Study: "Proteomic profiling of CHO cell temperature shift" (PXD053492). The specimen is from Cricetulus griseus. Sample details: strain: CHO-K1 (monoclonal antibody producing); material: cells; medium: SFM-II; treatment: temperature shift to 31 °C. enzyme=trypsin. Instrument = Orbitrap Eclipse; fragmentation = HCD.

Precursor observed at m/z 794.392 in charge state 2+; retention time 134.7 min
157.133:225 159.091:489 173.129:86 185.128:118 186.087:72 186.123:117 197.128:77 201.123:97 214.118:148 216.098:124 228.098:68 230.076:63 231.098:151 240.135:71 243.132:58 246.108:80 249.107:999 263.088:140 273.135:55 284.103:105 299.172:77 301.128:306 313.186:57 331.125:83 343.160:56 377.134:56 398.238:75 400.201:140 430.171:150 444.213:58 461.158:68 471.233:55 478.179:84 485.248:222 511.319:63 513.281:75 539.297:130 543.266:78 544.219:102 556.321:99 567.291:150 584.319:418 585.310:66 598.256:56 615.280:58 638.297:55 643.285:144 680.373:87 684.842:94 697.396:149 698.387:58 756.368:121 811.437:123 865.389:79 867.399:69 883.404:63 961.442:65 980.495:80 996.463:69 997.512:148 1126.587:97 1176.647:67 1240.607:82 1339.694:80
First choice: AIWNVINWENVTE
How sure: confident, 99%
Modified residues: none | Intensity explained: 62% | Bond coverage: 9 of 12 | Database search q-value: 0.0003 | Measured neutral mass: 1586.769 Da | Stretches of unproven order: A1-I2, W3-N4, T12-E13
Peak annotations: 249.107: y2, 159.091: imm W, 584.319: b5, 301.128: int(WN), 157.133: a2, 485.248: b4, 231.098: y2-18, 567.291: b5-17, 430.171: int(NWE), 697.396: b6, 997.512: b8, 214.118: int(NV), 811.437: b7, 185.128: b2, 186.123: int(NV-28), 556.321: a5, 1126.587: b9, 201.123: int(VT), 680.373: b6-17, 173.129: int(VT-28), 1240.607: b10, 980.495: b8-17, 1339.694: b11, 513.281: int(IWNV), 444.213: y4-18, 343.160: int(ENV), 273.135: int(WN-28)